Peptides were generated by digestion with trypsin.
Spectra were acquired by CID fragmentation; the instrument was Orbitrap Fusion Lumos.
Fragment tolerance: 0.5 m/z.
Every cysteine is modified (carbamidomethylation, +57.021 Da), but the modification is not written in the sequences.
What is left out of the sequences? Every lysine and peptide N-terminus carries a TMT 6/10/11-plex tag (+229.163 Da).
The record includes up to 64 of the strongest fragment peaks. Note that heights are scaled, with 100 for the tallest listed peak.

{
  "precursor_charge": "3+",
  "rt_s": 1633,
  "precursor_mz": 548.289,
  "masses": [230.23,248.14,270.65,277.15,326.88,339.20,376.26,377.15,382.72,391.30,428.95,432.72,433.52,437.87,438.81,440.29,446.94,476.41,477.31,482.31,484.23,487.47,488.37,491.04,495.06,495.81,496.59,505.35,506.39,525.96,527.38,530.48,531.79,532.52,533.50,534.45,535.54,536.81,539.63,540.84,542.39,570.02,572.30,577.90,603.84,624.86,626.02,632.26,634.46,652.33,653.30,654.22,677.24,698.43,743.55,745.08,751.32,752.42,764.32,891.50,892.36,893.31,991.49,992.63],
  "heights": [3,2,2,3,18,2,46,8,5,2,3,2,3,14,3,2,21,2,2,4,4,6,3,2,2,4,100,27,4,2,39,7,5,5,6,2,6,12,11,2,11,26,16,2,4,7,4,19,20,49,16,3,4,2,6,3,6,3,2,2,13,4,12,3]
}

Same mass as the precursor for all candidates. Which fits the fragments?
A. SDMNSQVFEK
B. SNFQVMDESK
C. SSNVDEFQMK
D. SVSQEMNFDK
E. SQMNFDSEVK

A (SDMNSQVFEK).

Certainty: 0.99
Annotated peaks: [(326.88, "y3++"), (376.26, "y1+"), (377.15, "y1+ isotope"), (382.72, "b5++"), (437.87, "b6-H2O++"), (446.94, "b6++"), (496.59, "b7++"), (505.35, "y2+"), (506.39, "y2+ isotope"), (542.39, "precursor-H2O+++"), (570.02, "b8++"), (634.46, "b9++"), (652.33, "y3+"), (653.30, "y3+ isotope"), (677.24, "b4+"), (764.32, "b5+"), (892.36, "b6+"), (893.31, "b6+ isotope"), (991.49, "b7+"), (992.63, "b7+ isotope")]